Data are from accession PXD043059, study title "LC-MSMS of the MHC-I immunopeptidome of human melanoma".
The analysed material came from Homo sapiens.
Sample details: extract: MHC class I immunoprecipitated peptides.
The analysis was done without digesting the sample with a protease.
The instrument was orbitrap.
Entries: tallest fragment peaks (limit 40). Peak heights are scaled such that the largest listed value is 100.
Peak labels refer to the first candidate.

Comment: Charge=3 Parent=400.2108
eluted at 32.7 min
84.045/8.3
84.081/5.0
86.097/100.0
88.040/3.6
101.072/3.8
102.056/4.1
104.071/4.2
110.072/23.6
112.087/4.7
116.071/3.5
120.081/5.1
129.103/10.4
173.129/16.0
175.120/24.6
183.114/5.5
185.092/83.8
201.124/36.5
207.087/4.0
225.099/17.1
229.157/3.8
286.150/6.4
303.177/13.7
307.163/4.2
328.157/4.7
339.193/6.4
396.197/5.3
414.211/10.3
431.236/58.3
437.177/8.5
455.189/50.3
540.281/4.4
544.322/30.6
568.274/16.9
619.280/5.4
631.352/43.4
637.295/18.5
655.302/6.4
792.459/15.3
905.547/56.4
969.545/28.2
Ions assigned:
mz,ion
84.045,imm(E-H2O)
86.097,imm(L/I)
101.072,imm(Q)
102.056,imm(E)
110.072,imm(H)
112.087,imm(R-NH3)
173.129,IS-CO internal
175.120,y_1
183.114,IS-H2O internal
201.124,IS internal
207.087,b_2-H2O
225.099,b_2
286.150,y_2-NH3
303.177,y_2
328.157,b_6²⁺
414.211,y_3-NH3
431.236,y_3
437.177,b_4-H2O
455.189,b_4
540.281,a_5
544.322,y_4
568.274,b_5
631.352,y_5
637.295,b_6-H2O
655.302,b_6
Potential peptides:
- HSTEISLQQR: 99%
PTMs: none | Theoretical neutral mass: 1197.6102 Da | Precursor error: +0.3 ppm | Bond coverage: 7 of 9 | Source protein: Nuclear pore complex protein Nup155 (NUP155, O75694) | Species: Homo sapiens